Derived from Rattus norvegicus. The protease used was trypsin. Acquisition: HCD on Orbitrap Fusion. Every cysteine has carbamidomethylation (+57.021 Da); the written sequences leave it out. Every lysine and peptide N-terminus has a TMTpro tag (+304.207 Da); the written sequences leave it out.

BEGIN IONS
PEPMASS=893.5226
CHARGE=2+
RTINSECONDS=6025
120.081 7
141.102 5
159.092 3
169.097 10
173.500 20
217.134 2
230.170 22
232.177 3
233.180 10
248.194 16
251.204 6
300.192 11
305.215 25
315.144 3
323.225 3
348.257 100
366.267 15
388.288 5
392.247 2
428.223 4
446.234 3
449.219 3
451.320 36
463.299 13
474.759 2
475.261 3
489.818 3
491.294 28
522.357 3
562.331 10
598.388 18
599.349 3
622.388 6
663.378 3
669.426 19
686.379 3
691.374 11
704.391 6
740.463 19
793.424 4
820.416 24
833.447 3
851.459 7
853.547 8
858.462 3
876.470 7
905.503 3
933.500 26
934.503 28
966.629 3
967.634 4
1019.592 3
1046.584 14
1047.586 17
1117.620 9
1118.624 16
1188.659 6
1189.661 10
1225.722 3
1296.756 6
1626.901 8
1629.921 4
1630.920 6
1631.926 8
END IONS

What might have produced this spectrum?
WAEELIAAFK
Match confidence: confident

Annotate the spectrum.
y1 +K = 451.320; y2 +F = 598.388; y3 +A = 669.426; y4 +A = 740.463; y5 +I = 853.547; y6 +L = 966.629; b1 +W = 491.294; b2 +A = 562.331; b3 +E = 691.374; b4 +E = 820.416; b5 +L = 933.500; b6 +I = 1046.584; b7 +A = 1117.620; b8 +A = 1188.659; a1 = 463.299; a3 = 663.378; a5 = 905.503; imm F = 120.081; imm W = 159.092; intact tag = 305.215; b5 isotope = 934.503; b6 isotope = 1047.586

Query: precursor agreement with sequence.
A theoretical m/z of 893.5234 puts the error at -0.9 ppm.

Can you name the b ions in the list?
b1, b2, b3, b4, b5, b6, b7 and b8.